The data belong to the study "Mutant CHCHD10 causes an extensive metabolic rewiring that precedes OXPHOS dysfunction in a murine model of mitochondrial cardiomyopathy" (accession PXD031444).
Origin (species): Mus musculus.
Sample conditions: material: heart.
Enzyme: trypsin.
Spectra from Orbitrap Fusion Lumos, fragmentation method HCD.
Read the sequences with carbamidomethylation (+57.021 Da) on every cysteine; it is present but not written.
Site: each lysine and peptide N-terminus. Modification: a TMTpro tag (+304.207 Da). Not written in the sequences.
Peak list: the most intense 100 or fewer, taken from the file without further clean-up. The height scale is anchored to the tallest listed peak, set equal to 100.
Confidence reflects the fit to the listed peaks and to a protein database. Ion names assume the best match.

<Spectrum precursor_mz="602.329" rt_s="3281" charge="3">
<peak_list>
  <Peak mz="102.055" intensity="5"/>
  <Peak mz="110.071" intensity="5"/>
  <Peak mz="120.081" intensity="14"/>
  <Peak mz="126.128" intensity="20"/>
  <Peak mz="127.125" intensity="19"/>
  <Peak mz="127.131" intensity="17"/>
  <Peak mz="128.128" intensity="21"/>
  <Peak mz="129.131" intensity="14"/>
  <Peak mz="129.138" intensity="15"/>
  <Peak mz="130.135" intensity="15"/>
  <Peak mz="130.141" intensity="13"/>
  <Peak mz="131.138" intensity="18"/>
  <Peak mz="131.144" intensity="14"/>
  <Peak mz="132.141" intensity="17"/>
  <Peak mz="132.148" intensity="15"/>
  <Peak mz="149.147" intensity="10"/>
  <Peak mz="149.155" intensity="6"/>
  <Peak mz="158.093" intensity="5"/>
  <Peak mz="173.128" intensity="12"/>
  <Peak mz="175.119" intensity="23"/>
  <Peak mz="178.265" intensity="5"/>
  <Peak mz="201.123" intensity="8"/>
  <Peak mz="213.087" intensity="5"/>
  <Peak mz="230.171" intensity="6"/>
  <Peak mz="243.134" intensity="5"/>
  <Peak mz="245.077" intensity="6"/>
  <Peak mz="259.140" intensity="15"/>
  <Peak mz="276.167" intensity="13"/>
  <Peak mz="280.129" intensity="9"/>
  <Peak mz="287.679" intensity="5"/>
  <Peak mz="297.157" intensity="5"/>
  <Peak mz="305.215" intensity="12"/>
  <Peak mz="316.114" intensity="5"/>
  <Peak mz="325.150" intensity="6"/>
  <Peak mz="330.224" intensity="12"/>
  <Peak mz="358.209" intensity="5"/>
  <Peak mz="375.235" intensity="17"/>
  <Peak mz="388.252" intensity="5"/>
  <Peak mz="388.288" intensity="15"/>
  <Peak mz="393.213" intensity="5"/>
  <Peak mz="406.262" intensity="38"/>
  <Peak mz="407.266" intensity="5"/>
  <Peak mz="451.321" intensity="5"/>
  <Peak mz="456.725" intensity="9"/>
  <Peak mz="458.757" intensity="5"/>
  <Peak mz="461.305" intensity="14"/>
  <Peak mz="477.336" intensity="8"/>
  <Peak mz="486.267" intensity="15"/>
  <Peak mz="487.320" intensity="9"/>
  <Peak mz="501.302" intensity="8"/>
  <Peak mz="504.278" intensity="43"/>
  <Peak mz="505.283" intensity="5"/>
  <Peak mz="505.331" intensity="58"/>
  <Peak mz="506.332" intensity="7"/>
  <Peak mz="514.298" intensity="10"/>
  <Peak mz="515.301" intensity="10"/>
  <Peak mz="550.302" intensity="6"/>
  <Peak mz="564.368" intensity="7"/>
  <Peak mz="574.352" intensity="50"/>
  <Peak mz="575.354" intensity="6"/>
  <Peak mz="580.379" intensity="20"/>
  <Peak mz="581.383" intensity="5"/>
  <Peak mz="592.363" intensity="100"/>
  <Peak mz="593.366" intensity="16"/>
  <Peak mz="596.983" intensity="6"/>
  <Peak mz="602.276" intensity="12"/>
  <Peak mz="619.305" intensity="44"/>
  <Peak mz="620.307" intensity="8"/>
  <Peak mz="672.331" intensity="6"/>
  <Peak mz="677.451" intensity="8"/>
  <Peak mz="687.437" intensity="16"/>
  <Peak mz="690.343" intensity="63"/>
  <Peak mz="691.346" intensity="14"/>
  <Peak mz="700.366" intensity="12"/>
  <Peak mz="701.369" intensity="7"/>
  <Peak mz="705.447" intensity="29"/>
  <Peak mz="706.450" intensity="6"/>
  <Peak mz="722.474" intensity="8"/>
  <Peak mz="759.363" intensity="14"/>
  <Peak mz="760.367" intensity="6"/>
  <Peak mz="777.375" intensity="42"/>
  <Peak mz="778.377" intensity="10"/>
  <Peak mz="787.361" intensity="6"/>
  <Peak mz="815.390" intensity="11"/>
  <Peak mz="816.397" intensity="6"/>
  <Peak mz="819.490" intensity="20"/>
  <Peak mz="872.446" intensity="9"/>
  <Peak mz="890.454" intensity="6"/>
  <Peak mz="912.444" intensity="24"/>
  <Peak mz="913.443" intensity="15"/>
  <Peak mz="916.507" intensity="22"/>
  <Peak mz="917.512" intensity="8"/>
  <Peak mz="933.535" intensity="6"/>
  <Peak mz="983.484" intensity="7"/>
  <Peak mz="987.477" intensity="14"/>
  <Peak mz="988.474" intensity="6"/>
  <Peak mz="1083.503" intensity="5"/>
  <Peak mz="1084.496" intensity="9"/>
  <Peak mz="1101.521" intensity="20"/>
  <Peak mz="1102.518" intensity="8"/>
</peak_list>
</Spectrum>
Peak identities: 175.119 [y1 +R] | 276.167 [y2 +T] | 375.235 [y3 +V] | 504.278 [y4 +E] | 619.305 [y5 +D] | 690.343 [y6 +A] | 759.363 [y7 +S(-h2o)] | 872.446 [y8 +L] | 700.366 [y13(2+)] | 406.262 [b1 +T] | 505.331 [b2 +V] | 592.363 [b3 +S] | 705.447 [b4 +L] | 819.490 [b5 +N] | 933.535 [b6 +N] | 158.093 [y1-NH3] | 259.140 [y2-NH3] | 358.209 [y3-NH3] | 486.267 [y4-H2O] | 672.331 [y6-H2O] | 1083.503 [y10-NH3] | 487.320 [b2-H2O] | 574.352 [b3-H2O] | 687.437 [b4-H2O] | 916.507 [b6-NH3] | 477.336 [a2] | 564.368 [a3] | 677.451 [a4] | 173.128 [int SL-CO] | 201.123 [int SL] | 245.077 [int DE] | 297.157 [int NLS(-h2o)] | 316.114 [int ADE] | 102.055 [E immonium] | 305.215 [whole tag] | 126.128 [reporter] | 127.125 [reporter] | 127.131 [reporter] | 128.128 [reporter] | 129.131 [reporter] | 129.138 [reporter] | 130.135 [reporter] | 130.141 [reporter] | 131.138 [reporter] | 131.144 [reporter] | 132.141 [reporter] | 132.148 [reporter] | 407.266 [b1 iso1] | 505.283 [y4 iso1] | 506.332 [b2 iso1] | 575.354 [b3-H2O iso1] | 593.366 [b3 iso1] | 620.307 [y5 iso1] | 691.346 [y6 iso1] | 706.450 [b4 iso1] | 760.367 [y7 iso1] | 917.512 [b6-NH3 iso1]
Call: TVSLNNLS(-h2o)ADEVTR, probability 65%